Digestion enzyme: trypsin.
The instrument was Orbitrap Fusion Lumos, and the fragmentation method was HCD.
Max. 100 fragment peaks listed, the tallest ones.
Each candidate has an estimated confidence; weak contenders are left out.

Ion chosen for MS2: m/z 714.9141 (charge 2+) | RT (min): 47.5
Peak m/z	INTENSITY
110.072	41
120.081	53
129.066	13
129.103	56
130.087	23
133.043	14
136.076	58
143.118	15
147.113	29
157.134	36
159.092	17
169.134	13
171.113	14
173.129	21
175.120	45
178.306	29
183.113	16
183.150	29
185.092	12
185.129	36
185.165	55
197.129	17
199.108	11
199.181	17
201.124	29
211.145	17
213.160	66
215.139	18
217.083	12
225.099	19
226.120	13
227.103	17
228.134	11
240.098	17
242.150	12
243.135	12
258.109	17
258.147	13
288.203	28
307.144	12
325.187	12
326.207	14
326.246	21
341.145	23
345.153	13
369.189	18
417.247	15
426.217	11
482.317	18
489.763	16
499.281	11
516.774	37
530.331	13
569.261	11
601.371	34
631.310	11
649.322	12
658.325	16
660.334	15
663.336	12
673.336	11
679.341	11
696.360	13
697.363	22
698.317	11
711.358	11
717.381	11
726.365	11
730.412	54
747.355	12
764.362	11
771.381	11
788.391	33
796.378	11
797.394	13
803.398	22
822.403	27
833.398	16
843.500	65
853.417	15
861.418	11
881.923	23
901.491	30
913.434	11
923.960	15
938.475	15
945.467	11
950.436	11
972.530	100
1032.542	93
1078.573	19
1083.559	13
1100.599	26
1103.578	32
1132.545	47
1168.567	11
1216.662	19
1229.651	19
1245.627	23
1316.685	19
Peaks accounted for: 129.103 y1-H2O, 130.087 y1-NH3, 133.043 imm C(cam), 147.113 y1, 185.165 a2, 213.160 b2, 258.147 y2-H2O, 326.246 b3, 516.774 y9²⁺, 822.403 y7, 1032.542 y9, 1103.578 y10, 1216.662 y11
Putative IDs:
1) LVIAPLSC(+57.02)SLVEK: 0.90
Modified residues: carbamidomethylation on C8
Monoisotopic mass: 1427.8058 Da
Share of listed intensity explained: 22%
Bonds covered: 5 of 12
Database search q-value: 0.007
Residues the ladder does not order: L1-V2, P5-L6, S7-E12
Probable second peptide in the scan: LSEQELEALELR, charge 2, m/z 715.38; its peaks: 175.120 y1, 201.124 b2, 288.203 y2, 417.247 y3, 530.331 y4, 601.371 y5, 730.412 y6, 843.500 y7, 1100.599 y9